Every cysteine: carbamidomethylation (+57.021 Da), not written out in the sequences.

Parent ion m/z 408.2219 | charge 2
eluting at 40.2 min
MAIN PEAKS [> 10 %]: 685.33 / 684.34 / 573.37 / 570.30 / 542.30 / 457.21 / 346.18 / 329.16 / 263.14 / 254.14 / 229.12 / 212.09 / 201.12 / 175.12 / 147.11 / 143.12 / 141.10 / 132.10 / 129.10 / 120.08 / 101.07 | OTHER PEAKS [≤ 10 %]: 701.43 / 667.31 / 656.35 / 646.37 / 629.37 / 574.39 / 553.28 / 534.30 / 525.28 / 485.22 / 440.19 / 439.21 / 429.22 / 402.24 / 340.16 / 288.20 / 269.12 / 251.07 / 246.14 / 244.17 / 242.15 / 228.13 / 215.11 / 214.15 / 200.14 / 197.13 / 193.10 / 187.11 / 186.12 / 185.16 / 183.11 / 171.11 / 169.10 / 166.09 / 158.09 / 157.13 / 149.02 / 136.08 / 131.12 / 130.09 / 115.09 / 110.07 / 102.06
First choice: RGDQLNI
Confidence: 90%
Modifications: none | Chemical formula: C33H58N12O12 | Intensity explained: 43% | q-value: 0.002 | From protein: Cytochrome b6-f complex subunit 5 (petG, P56305) | Species: Chlorella vulgaris | Precursor neutral mass: 814.429 Da
Fragment ions:
* 132.10 = y(1)
* 246.14 = y(2)
* 329.16 = b(3)
* 457.21 = b(4)
* 570.30 = b(5)
* 684.34 = b(6)
* 228.13 = y(2)-H2O
* 229.12 = y(2)-NH3
* 439.21 = b(4)-H2O
* 440.19 = b(4)-NH3
* 553.28 = b(5)-NH3
* 667.31 = b(6)-NH3
* 429.22 = a(4)
* 542.30 = a(5)
* 656.35 = a(6)
* 101.07 = Imm-Q

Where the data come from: The sample originates from Chlorella vulgaris. Recorded for this sample: material: whole cells; treatment: spark discharge; extract: pellet; time: directly processed. For digestion, trypsin was used. Fragmentation by HCD; spectra measured on Q Exactive.